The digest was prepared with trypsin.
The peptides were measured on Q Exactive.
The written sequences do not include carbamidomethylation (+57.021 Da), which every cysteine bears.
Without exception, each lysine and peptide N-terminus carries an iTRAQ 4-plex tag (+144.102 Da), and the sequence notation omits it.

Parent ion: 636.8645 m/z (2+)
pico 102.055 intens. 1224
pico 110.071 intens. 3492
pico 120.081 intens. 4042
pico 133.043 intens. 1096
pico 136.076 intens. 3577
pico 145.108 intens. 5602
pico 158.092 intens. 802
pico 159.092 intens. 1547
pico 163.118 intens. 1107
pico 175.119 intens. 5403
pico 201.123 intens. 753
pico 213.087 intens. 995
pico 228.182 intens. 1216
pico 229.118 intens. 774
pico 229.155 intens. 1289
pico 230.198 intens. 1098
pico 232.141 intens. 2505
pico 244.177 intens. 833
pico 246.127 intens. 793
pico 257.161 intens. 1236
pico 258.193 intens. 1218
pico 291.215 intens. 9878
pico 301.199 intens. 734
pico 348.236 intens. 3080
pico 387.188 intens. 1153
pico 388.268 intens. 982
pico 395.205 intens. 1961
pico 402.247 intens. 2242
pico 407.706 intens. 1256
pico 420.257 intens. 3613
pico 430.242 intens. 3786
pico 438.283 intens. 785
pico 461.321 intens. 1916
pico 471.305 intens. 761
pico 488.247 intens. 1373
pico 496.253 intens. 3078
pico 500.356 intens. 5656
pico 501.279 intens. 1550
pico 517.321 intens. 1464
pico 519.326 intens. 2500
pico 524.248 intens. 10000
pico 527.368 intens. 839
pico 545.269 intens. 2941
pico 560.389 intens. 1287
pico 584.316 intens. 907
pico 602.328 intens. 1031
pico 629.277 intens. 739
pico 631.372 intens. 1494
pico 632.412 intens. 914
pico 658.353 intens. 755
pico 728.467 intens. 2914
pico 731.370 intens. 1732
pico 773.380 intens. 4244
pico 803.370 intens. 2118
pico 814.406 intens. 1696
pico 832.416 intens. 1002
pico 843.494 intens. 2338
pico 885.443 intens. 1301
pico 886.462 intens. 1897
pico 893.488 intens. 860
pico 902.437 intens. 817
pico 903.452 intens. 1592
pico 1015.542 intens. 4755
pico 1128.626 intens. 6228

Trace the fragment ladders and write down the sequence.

Precursor at m/z 636.8645 and 2+, hence neutral mass 1271.714 Da.

y ions read from the C-terminal end; the starting point is water plus a proton (19.018):
y1 175.119: +156.101 = R
y? 500.356: +325.237 = a gap of unknown composition
y? 728.467: +228.111 = a mass that would fit D + L/I, or E + V, or M + P
y? 843.494: +115.027 = D
y? 1015.542: +172.048 = a mass that would fit D + G
Remaining mass between the last y ion and MH+: 257.18 = L/I with the terminal +144.10

The b series is read from the N-terminus and starts from a proton (1.007):
b1 258.193: +257.186 = L/I with the terminal +144.10
b3 430.242: +172.049 = a mass that would fit D + G
b4 545.269: +115.027 = D
b5 658.353: +113.084 = L/I
b6 773.380: +115.027 = D
b7 886.462: +113.082 = L/I
Subtracting water and the last b ion from MH+: 368.25 = a gap of unknown composition

Given the precursor mass, the b ion at 886.462 and the y ion at 175.119 break bonds that are 212.15 apart: a mass that would fit L/I + V

From these steps alone: L(172.049 Da)DLDL(212.15 Da)R. Leu and Ile weigh the same, so both are written L.

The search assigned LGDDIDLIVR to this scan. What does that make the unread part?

GD weighs 172.048, for the gap of 172.049.
IV weighs 212.152, for the gap of 212.15.
Its calculated mass is 1271.721 Da, and the precursor gives 1271.714.

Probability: 99%
Identified fragments: whole tag = 145.11; y1-NH3+ = 158.09; y1+ = 175.12; a1+ = 230.20; y2-NH3+ = 257.16; b1+ = 258.19; a3+ = 402.25; b3+ = 430.24; y4+ = 500.36; b4+ = 545.27; b5+ = 658.35; y6+ = 728.47; b6+ = 773.38; y7+ = 843.49; b7+ = 886.46; y9+ = 1015.54